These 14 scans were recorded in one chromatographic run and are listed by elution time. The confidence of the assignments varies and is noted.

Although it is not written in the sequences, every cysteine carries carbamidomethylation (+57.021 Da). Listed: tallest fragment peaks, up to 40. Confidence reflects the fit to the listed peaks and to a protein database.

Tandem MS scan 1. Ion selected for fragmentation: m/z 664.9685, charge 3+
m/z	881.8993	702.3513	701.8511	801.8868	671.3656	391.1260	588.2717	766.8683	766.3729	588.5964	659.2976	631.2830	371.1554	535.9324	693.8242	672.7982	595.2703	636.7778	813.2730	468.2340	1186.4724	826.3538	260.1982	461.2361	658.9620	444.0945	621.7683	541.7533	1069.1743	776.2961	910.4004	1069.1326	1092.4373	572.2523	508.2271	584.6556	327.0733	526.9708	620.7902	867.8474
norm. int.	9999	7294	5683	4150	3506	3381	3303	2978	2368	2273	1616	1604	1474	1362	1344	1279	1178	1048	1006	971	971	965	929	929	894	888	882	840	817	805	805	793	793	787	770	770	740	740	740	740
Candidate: TECAEPPRDEHPADGALK
Est. probability: 0.90
Ions assigned: y(2) at 260.1982, y(7) at 671.3656, y(13)++ at 701.8511, y(14)++ at 766.3729, y(15)++ at 801.8868, y(16)++ at 881.8993, y(16)+++ at 588.2717, y(17)+++ at 631.2830, b(3) at 391.1260, precursor-H2O+++ at 658.9620, precursor-NH3+++ at 659.2976, y(13)++ isotope at 702.3513, y(14)++ isotope at 766.8683

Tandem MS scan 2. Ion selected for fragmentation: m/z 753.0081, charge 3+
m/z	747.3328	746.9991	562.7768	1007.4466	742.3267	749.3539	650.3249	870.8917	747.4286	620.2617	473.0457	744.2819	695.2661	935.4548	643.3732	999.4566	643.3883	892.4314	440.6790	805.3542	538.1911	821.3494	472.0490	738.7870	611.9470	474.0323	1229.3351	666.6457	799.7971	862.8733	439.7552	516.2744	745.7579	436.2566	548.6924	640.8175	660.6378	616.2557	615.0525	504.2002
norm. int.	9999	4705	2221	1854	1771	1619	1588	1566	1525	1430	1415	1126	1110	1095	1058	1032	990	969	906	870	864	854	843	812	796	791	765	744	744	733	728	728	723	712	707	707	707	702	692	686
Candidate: QMEKDETVGDCSPHIANIGR
Est. probability: 0.60
Also possible: none of these - 0.40
Ions assigned: y(6) at 643.3883, y(10)++ at 562.7768, y(16)++ at 870.8917, y(18)++ at 999.4566, y(18)+++ at 666.6457, b(6)-NH3 at 744.2819, precursor-H2O+++ at 746.9991, precursor-NH3+++ at 747.3328

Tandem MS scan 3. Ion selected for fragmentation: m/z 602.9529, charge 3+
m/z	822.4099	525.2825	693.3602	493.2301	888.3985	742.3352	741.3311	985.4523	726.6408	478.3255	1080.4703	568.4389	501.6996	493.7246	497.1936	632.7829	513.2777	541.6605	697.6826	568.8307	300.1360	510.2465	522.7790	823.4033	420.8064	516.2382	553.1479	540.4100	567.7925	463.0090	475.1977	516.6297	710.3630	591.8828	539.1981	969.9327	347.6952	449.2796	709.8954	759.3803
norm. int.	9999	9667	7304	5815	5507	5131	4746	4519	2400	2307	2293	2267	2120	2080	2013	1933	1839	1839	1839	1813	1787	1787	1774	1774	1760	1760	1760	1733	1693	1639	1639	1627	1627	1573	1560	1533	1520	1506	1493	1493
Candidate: KPAPMPAEPFDNTTYK
Est. probability: 0.90
Ions assigned: y(6) at 741.3311, y(7) at 888.3985, y(8) at 985.4523, y(8)++ at 493.2301, b(5) at 525.2825, b(8) at 822.4099, y(11)-H2O++ at 632.7829, internal APM at 300.1360

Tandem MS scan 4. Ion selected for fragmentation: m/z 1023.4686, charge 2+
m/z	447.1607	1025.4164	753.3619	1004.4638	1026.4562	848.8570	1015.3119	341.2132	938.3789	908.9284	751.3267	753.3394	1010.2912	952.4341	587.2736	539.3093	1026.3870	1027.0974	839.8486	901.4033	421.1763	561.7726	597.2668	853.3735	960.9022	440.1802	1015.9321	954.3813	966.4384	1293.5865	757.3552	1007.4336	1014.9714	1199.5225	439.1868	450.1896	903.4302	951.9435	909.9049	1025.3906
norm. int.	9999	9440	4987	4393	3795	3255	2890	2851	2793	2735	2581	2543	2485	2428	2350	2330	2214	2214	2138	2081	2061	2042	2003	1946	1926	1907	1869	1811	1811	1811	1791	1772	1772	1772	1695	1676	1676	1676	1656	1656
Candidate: ETAHWKPPPWNDMDPPK
Est. probability: 0.60
Also possible: none of these - 0.40
Ions assigned: y(3) at 341.2132, y(5) at 587.2736, y(11) at 1293.5865, b(4) at 439.1868, b(6) at 753.3619, b(14)++ at 853.3735, b(4)-H2O at 421.1763, precursor-NH3++ at 1014.9714

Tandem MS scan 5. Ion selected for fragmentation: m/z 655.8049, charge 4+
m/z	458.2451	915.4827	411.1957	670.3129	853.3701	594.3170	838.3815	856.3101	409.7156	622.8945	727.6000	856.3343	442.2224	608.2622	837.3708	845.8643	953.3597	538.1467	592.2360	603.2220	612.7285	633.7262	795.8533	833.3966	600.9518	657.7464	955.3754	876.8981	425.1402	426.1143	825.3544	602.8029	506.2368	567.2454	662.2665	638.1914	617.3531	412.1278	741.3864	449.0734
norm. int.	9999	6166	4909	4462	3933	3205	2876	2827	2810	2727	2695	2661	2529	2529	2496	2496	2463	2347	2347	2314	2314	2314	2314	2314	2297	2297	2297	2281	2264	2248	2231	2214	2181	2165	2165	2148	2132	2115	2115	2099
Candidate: ETAHWKPPPWNDMDPPKDTMVK
Est. probability: 0.60
Also possible: none of these - 0.40
Ions assigned: y(7)++ at 409.7156, y(8) at 915.4827, y(8)++ at 458.2451, y(14)++ at 837.3708, b(13)++ at 795.8533, b(14)++ at 853.3701, b(21)+++ at 825.3544, y(15)-H2O++ at 876.8981, b(7)-NH3 at 833.3966, internal PKDT at 442.2224, internal PPKDTM at 670.3129

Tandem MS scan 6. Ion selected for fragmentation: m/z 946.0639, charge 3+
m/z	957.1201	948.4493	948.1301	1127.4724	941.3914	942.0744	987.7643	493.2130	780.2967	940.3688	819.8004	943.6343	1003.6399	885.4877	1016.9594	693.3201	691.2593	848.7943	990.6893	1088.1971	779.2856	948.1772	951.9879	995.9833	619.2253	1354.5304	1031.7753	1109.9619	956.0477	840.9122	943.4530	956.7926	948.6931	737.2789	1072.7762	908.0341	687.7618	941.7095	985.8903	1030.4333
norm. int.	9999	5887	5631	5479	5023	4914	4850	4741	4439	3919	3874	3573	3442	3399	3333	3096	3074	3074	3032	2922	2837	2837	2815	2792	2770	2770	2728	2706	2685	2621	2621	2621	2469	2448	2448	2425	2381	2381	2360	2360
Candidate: KETCEMDWSDKVEAYNIDETCGR
Est. probability: 0.60
Also possible: none of these - 0.40
Ions assigned: y(4) at 493.2130, y(6) at 737.2789, y(9) at 1127.4724, y(22)++ at 1354.5304

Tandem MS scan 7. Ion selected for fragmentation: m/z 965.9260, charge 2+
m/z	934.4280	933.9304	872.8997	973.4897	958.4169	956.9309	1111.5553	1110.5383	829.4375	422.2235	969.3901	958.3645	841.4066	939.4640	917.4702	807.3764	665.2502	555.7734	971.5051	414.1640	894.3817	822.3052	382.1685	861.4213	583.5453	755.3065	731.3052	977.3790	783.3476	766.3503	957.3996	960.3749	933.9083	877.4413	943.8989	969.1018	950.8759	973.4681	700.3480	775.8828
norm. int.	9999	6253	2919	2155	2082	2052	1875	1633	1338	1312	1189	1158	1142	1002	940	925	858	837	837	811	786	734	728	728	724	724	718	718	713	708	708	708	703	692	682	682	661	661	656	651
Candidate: GEMM[Oxidation]DLQHGSLFFSTSK
Est. probability: 0.85
Also possible: GEM[Oxidation]MDLQHGSLFFSTSK - 0.05
Positional isomers that this scan does not fully resolve.
Ions assigned (first sequence): y(4) at 422.2235, y(7) at 829.4375, y(9) at 973.4897, y(10) at 1110.5383, y(10)++ at 555.7734, y(14)++ at 807.3764, y(15)++ at 872.8997, b(8) at 958.3645, precursor-CH4SO++ at 933.9304, precursor-H2O++ at 956.9309, precursor-NH3++ at 957.3996, precursor-CH4SO++ isotope at 934.4280

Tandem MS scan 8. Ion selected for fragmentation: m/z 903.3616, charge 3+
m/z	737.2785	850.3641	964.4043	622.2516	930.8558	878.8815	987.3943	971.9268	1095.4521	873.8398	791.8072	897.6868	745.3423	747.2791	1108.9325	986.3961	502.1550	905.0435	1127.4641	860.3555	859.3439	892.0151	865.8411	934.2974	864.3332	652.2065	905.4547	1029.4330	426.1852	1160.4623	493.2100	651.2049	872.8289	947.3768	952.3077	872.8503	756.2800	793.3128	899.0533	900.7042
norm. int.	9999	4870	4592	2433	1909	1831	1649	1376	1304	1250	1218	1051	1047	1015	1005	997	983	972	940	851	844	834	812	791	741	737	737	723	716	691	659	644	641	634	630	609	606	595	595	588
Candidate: ETCEMDWSDKVEAYNIDETCGR
Est. probability: 0.90
Ions assigned: y(4) at 493.2100, y(5) at 622.2516, y(6) at 737.2785, y(7) at 850.3641, y(8) at 964.4043, y(9) at 1127.4641, y(15)++ at 878.8815, y(16)++ at 971.9268, y(17)++ at 1029.4330, b(5) at 651.2049, b(7) at 952.3077, b(14)++ at 872.8289, b(16)++ at 986.3961, y(8)-NH3 at 947.3768, b(4)-H2O at 502.1550, b(7)-H2O at 934.2974, b(12)-NH3++ at 747.2791, b(14)-NH3++ at 864.3332, precursor-NH3+++ at 897.6868

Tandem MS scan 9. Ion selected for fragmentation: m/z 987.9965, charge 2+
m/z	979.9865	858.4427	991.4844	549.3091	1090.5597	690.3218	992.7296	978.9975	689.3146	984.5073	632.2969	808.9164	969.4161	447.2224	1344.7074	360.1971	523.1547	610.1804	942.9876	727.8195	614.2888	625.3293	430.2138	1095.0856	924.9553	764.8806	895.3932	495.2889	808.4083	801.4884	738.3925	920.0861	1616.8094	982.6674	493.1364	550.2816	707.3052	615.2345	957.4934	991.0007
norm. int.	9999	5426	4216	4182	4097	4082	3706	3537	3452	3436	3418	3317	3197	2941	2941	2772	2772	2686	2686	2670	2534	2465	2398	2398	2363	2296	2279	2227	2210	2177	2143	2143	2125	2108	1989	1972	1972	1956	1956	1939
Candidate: M[Oxidation]LVSGQGPVVENAQGLGFR
Est. probability: 0.90
Ions assigned: y(5) at 549.3091, y(9) at 991.4844, y(10) at 1090.5597, y(15)++ at 764.8806, y(16)++ at 808.4083, b(3) at 360.1971, b(4) at 447.2224, b(6) at 632.2969, b(7) at 689.3146, b(10) at 984.5073, b(6)-H2O at 614.2888, precursor-H2O++ at 978.9975, y(16)++ isotope at 808.9164

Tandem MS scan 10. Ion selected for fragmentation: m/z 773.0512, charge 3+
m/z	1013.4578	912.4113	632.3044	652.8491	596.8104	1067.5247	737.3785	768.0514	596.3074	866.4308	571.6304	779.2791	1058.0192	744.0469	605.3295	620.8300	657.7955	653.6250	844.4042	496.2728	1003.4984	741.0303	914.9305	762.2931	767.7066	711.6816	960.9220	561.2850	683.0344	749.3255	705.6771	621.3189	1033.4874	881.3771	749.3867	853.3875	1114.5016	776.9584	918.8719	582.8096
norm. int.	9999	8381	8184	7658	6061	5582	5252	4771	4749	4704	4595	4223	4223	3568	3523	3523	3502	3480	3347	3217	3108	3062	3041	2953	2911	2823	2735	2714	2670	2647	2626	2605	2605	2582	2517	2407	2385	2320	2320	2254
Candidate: ALECLKEPLHITETCLAYR
Est. probability: 0.90
Ions assigned: y(7) at 912.4113, y(8) at 1013.4578, y(10)++ at 632.3044, y(12)++ at 737.3785, y(17)+++ at 711.6816, b(7) at 844.4042, b(10)++ at 596.3074, b(11)++ at 652.8491, y(17)-H2O++ at 1058.0192, b(10)++ isotope at 596.8104

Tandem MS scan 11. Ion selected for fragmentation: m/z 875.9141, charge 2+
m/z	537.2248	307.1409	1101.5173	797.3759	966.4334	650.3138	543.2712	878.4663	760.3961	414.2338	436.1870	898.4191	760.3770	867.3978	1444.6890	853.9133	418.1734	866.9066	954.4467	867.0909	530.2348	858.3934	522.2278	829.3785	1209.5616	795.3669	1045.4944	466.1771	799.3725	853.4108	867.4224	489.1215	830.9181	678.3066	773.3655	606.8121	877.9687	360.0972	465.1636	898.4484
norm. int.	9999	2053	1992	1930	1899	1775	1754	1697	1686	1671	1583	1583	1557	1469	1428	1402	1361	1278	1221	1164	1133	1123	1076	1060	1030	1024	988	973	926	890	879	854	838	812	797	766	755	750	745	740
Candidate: KIGDEYFTFITECK
Est. probability: 0.99
Ions assigned: y(2) at 307.1409, y(3) at 436.1870, y(4) at 537.2248, y(5) at 650.3138, y(6) at 797.3759, y(7) at 898.4484, y(8) at 1045.4944, b(4) at 414.2338, b(5) at 543.2712, b(7) at 853.4108, b(8) at 954.4467, b(9) at 1101.5173, b(12) at 1444.6890, y(3)-H2O at 418.1734, precursor-H2O++ at 866.9066, precursor-NH3++ at 867.3978

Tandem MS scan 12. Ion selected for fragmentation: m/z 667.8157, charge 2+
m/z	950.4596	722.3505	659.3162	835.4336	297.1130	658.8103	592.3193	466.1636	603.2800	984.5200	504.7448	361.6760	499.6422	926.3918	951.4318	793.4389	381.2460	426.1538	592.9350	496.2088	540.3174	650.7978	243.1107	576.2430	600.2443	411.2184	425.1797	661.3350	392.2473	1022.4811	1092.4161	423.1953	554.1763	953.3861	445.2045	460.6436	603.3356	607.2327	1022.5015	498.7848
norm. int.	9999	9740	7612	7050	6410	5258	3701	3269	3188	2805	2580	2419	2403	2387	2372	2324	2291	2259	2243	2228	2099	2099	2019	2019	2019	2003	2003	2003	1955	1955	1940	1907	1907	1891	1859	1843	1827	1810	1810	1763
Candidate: QNAADIMEAMLK
Est. probability: 0.90
Ions assigned: y(6) at 722.3505, y(6)++ at 361.6760, y(7) at 835.4336, y(8) at 950.4596, b(3)-NH3 at 297.1130, b(9)-H2O at 926.3918, precursor-H2O++ at 658.8103, internal IMEA at 445.2045, precursor-H2O++ isotope at 659.3162

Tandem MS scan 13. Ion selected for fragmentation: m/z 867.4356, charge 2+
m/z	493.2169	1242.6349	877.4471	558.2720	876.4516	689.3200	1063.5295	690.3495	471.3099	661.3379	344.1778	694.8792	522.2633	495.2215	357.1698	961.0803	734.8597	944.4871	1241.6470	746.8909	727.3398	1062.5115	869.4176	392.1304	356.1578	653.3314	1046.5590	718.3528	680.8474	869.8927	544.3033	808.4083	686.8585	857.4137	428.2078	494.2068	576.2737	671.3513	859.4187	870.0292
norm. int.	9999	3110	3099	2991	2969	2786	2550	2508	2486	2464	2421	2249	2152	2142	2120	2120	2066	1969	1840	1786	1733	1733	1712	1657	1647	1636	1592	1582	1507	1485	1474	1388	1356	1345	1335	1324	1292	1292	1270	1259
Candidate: [Gln->pyro-Glu]-QMLHPVTWVELGGGAR
Est. probability: 0.60
Also possible: none of these - 0.40
Ions assigned: y(9) at 944.4871, y(12) at 1241.6470, b(3) at 356.1578, b(4) at 493.2169, y(13)-H2O++ at 680.8474

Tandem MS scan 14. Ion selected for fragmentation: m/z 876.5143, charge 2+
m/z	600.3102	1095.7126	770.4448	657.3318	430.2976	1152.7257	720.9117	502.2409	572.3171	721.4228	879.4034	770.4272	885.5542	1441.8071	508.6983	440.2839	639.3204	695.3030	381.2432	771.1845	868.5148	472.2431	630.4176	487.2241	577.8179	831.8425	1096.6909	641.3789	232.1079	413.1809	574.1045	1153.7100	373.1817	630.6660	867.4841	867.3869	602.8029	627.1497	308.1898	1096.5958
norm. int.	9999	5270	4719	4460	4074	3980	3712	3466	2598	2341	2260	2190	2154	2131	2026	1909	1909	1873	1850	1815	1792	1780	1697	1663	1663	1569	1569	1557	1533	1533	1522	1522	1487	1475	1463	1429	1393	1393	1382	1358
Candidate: VLVCGAGPIGVVSLLVAK
Est. probability: 0.90
Ions assigned: y(4) at 430.2976, y(6) at 630.4176, y(9) at 885.5542, y(11) at 1095.7126, y(12) at 1152.7257, y(15)++ at 720.9117, y(16)++ at 770.4448, b(6) at 600.3102, b(7) at 657.3318, b(9) at 867.4841, b(7)-H2O at 639.3204, a(6) at 572.3171

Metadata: Sample details: organism: Macaca fascicularis; material: sperm. The enzyme used for digestion was trypsin. Data were collected on timsTOF Pro.